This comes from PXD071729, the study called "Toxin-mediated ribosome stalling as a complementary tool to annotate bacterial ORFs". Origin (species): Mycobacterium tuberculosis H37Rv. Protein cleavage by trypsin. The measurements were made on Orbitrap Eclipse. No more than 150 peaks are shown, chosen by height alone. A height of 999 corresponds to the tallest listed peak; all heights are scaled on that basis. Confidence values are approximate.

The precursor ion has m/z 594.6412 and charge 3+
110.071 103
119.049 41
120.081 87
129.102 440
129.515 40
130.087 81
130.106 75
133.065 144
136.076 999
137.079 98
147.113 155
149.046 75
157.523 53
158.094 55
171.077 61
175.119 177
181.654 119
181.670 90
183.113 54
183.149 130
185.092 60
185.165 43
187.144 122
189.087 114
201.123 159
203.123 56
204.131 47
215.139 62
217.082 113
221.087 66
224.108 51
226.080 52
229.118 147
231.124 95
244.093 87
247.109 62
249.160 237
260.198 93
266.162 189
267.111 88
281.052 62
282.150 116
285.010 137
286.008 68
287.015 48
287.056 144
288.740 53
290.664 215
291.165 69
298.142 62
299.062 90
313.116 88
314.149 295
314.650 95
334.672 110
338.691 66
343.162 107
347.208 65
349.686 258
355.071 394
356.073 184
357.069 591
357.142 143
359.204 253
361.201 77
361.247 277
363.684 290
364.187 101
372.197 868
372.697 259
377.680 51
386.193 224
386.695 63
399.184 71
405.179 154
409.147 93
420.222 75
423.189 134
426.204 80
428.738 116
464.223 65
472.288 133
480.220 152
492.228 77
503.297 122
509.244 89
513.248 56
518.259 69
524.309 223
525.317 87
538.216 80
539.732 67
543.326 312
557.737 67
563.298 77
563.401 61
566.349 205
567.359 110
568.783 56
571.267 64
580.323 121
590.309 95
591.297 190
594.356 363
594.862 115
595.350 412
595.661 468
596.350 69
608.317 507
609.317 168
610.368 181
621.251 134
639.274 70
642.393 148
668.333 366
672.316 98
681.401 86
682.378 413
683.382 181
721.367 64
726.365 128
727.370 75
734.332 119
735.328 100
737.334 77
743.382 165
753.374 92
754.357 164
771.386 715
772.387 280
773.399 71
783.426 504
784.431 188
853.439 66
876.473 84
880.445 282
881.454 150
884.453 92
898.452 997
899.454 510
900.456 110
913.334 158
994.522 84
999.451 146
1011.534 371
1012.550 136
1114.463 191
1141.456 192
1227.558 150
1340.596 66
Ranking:
1) KHENVYIDTSAYTIK, probability 99%
Explained intensity: 39%
Bonds covered: 11 of 14
Observed mass: 1780.902 Da
Stretches of unproven order: K1-H2, E3-N4, S10-A11
What each peak is: 110.071 H immonium | 129.102 y1-H2O | 130.087 y1-NH3 | 130.106 y1-H2O M+1 | 136.076 Y immonium | 137.079 Y immonium M+1 | 147.113 y1 | 260.198 y2 | 266.162 b2 | 343.162 int ENV | 361.247 y3 | 377.680 b6-NH3²⁺ | 386.193 b6²⁺ | 386.695 b6²⁺ M+1 | 423.189 int TSAY | 480.220 int HENV | 509.244 b4 | 524.309 y4 | 525.317 y4 M+1 | 580.323 a5 | 590.309 b5-H2O | 608.317 b5 | 609.317 b5 M+1 | 682.378 y6 | 683.382 y6 M+1 | 743.382 a6 | 753.374 b6-H2O | 754.357 b6-NH3 | 771.386 b6 | 772.387 b6 M+1 | 783.426 y7 | 784.431 y7 M+1 | 880.445 y8-H2O | 881.454 y8-H2O M+1 | 898.452 y8 | 899.454 y8 M+1 | 900.456 y8 M+2 | 1011.534 y9